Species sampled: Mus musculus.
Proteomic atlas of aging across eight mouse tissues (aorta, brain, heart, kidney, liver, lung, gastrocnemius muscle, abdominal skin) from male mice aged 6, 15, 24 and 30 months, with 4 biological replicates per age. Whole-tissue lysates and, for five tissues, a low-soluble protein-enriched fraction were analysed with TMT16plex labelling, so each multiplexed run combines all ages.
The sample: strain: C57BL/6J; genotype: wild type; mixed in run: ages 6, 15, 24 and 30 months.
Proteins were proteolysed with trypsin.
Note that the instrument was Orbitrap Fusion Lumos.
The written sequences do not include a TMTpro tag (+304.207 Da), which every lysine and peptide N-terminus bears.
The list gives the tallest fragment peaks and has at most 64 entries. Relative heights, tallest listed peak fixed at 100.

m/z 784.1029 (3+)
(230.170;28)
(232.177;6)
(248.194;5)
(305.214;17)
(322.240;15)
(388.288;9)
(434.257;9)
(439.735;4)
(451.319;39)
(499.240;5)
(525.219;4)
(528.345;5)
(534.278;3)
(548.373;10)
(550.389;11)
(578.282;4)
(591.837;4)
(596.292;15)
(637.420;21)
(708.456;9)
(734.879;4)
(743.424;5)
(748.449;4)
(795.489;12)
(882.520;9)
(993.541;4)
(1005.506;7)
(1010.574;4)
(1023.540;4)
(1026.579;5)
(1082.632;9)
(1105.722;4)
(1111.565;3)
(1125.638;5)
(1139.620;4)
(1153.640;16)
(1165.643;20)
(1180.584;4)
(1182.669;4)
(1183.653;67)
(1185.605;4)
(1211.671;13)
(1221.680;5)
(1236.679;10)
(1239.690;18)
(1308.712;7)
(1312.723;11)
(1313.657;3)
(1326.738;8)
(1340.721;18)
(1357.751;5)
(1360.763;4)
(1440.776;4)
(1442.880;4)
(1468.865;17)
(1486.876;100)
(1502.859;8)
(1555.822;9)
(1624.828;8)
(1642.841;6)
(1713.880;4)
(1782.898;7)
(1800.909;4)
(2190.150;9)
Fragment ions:
ion	m/z
y(1)	451.319
y(2)	550.389
y(3)	637.420
y(4)	708.456
y(5)	795.489
y(6)	882.520
y(7)	1010.574
y(8)	1139.620
b(1)	434.257
b(4)	1082.632
b(5)	1211.671
b(6)	1340.721
b(9)	1642.841
b(10)	1713.880
b(11)	1800.909
b(9)-H2O	1624.828
b(11)-H2O	1782.898
a(6)	1312.723
cleaved tag	305.214
Best candidate: EKSEEEQSSASVK, probability 99%
Mods: only the fixed ones
Chemical formula: C81[13C]21H171N19[15N]6O36
Intensity explained: 30%
Bond coverage: 10 of 12
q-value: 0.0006
Source protein: Heterogeneous nuclear ribonucleoproteins C1/C2 (Hnrnpc, Q9Z204)
Protein positions: 239-251
Protein's organism: Mus musculus
Precursor neutral mass: 2349.287 Da
Cleavage: one end was not made by the enzyme
Residues whose order the peaks leave open: K2-E4